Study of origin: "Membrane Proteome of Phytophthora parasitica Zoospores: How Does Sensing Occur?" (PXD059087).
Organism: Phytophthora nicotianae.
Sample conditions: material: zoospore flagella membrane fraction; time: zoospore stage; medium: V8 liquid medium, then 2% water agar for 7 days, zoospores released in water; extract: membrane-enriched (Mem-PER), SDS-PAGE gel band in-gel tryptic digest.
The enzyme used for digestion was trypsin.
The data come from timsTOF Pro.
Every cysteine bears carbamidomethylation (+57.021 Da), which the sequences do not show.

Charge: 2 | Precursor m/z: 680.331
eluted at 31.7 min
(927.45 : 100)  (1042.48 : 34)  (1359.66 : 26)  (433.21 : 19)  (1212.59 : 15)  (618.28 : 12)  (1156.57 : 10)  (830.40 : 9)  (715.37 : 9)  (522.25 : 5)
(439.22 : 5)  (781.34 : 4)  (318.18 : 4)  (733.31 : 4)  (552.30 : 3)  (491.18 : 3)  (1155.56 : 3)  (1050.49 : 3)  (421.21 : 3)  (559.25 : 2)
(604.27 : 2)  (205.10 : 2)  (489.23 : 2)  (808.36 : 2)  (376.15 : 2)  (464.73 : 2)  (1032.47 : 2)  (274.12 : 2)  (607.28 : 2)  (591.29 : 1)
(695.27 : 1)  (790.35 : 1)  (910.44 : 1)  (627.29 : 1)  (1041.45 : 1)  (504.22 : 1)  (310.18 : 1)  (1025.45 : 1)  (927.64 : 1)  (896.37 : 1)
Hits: {"FGLDPDYIEYK": "99%"}
Intensity explained: 87%; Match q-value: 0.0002; Residues the ladder does not order: Y10-K11
Fragment annotation: 439.22 -> y3 | 552.30 -> y4 | 715.37 -> y5 | 830.40 -> y6 | 927.45 -> y7 | 1042.48 -> y8 | 1155.56 -> y9 | 1212.59 -> y10 | 205.10 -> b2 | 318.18 -> b3 | 433.21 -> b4 | 808.36 -> b7 | 1050.49 -> b9 | 421.21 -> y3-H2O | 1025.45 -> y8-NH3 | 627.29 -> b6-H2O | 790.35 -> b7-H2O | 1032.47 -> b9-H2O | 1359.66 -> p | 376.15 -> int PDY | 491.18 -> int DPDY | 618.28 -> int PDYIE | 781.34 -> int PDYIEY